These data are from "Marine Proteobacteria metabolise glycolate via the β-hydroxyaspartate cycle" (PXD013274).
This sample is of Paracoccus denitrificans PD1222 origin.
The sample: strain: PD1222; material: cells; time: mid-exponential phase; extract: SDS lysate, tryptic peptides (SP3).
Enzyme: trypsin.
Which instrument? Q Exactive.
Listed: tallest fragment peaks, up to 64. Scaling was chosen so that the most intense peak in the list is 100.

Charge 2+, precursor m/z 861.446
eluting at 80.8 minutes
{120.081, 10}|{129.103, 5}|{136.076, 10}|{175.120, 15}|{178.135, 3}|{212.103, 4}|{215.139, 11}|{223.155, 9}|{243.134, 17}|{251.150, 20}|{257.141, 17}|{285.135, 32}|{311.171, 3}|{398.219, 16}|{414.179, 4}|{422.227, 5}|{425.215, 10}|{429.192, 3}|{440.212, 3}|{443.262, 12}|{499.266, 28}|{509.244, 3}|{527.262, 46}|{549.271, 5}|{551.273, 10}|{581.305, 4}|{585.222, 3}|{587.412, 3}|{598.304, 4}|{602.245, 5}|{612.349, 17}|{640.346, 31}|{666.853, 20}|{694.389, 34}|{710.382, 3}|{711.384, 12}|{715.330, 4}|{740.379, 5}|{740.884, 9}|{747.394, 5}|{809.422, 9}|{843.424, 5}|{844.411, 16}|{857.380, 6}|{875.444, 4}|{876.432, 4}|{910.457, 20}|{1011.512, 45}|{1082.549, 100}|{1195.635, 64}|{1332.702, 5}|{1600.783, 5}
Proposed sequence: IEFHLATTDLGVSYR - 99%
Modified residues: none; Calculated mass: 1720.8784 Da; Explained intensity: 83%; Backbone bonds with an ion: 11 of 14; Measured neutral mass: 1720.877 Da
Peak labels:
{120.081, 10} = imm(F)|{129.103, 5} = ?|{136.076, 10} = imm(Y)|{175.120, 15} = y1|{178.135, 3} = ?|{212.103, 4} = ?|{215.139, 11} = a2|{223.155, 9} = HL-28 internal|{243.134, 17} = b2|{251.150, 20} = HL internal|{257.141, 17} = FH-28 internal|{285.135, 32} = FH internal|{311.171, 3} = ?|{398.219, 16} = FHL internal|{414.179, 4} = EFH internal|{422.227, 5} = ?|{425.215, 10} = y3|{429.192, 3} = ?|{440.212, 3} = ?|{443.262, 12} = ?|{499.266, 28} = a4|{509.244, 3} = ?|{527.262, 46} = b4|{549.271, 5} = ?|{551.273, 10} = ?|{581.305, 4} = y5|{585.222, 3} = ?|{587.412, 3} = ?|{598.304, 4} = ?|{602.245, 5} = ?|{612.349, 17} = a5|{640.346, 31} = b5|{666.853, 20} = y12^2|{694.389, 34} = y6|{710.382, 3} = ?|{711.384, 12} = b6|{715.330, 4} = ?|{740.379, 5} = y13^2|{740.884, 9} = y13^2 M+1|{747.394, 5} = ?|{809.422, 9} = y7|{843.424, 5} = ?|{844.411, 16} = ?|{857.380, 6} = ?|{875.444, 4} = ?|{876.432, 4} = ?|{910.457, 20} = y8|{1011.512, 45} = y9|{1082.549, 100} = y10|{1195.635, 64} = y11|{1332.702, 5} = y12|{1600.783, 5} = ?